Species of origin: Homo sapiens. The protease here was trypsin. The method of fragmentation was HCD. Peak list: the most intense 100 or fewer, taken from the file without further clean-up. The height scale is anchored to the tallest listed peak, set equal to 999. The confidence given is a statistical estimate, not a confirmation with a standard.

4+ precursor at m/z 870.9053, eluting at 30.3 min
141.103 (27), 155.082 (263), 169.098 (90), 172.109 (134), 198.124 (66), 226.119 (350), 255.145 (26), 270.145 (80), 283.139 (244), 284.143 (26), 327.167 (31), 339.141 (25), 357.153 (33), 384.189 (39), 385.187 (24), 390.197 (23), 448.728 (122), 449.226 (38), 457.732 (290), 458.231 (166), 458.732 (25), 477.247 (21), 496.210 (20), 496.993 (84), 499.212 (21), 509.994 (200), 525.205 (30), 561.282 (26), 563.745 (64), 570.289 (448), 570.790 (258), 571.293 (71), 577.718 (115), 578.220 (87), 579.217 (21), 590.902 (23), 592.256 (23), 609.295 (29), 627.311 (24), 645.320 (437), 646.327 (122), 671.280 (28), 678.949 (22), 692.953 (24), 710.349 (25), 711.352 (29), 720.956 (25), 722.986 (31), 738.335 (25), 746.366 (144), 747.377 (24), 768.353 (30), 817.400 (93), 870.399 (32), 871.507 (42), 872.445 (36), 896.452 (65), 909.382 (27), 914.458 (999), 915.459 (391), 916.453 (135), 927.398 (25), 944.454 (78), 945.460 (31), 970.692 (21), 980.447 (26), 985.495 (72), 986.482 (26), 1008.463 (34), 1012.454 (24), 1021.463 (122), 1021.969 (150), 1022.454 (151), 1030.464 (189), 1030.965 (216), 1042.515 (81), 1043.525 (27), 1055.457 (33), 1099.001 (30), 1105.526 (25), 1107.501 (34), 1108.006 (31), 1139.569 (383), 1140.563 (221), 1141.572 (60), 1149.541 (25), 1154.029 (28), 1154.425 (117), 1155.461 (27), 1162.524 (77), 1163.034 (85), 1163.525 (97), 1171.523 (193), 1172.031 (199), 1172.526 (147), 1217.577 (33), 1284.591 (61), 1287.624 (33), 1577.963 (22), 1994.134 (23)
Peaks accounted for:
390.197: y4
645.320: y7
746.366: y8
817.400: y9
914.458: y10
457.732: y10^2
985.495: y11
1042.515: y12
1139.569: y13
570.289: y13^2
711.352: y16^2
1149.541: y25^2
357.153: b6
671.280: b9
927.398: b11
1055.457: b12
1030.464: b23^2
1107.501: b25^2
1171.523: b26^2
627.311: y7-H2O
896.452: y10-H2O
448.728: y10-H2O^2
561.282: y13-H2O^2
339.141: b6-H2O
525.205: b8-H2O
909.382: b11-H2O
1021.463: b23-H2O^2
1099.001: b25-NH3^2
1162.524: b26-H2O^2
141.103: internal AP-CO
155.082: internal PG
169.098: internal AP
198.124: internal PQ-CO
226.119: internal PQ
270.145: internal PAT
283.139: internal PGQ
327.167: internal TPQ
384.189: internal QTPG
499.212: internal PGTAGD
609.295: internal PQTPGQ
284.143: internal PGQ+i
449.226: y10-H2O^2+i
458.231: y10^2+i
458.732: y10^2+2i
570.790: y13^2+i
571.293: y13^2+2i
646.327: y7+i
915.459: y10+i
1021.969: b23-H2O^2+i
1030.965: b23^2+i
1043.525: y12+i
1108.006: b25^2+i
1140.563: y13+i
1141.572: y13+2i
1163.034: b26-H2O^2+i
1172.031: b26^2+i
1172.526: b26^2+2i
Assignment: GGGGGAGEQQQQAGSGAPHTPQTPGQPGAPATPGTAGDK (strong)
Monoisotopic mass: 3479.6050 Da | Error: -3.7 ppm | Source protein: COUP transcription factor 1 (NR2F1, P10589) | Residues: 32-70 | Taxon: Homo sapiens | Observed mass: 3479.592 Da